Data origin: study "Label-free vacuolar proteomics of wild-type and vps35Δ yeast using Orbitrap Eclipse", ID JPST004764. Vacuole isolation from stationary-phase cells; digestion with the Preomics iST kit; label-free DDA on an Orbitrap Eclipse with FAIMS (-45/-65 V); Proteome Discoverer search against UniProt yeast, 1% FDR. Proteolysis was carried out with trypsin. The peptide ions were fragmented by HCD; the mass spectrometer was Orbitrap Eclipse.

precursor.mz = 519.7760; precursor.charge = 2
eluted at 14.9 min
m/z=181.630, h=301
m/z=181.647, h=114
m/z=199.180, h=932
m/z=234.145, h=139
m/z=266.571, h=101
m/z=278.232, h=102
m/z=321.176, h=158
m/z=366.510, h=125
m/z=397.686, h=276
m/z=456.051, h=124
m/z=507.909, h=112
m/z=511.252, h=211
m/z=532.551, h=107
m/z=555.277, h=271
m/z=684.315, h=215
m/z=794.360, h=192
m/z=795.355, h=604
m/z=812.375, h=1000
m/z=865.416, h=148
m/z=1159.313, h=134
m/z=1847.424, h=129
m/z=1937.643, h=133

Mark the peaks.
* 199.180 = a2+
* 234.145 = y2+
* 321.176 = y3+
* 397.686 = y7-H2O++
* 555.277 = y5+
* 684.315 = y6+
* 794.360 = y7-H2O+
* 795.355 = y7-NH3+
* 812.375 = y7+

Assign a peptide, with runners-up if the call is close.
1. LIQEYASSK (high)

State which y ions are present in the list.
y2, y3, y5, y6 and y7.

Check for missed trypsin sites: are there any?
No missed sites.

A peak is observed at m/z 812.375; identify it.
The peak at m/z 812.375 is y7+: the last 7 residues (QEYASSK), charge 1+.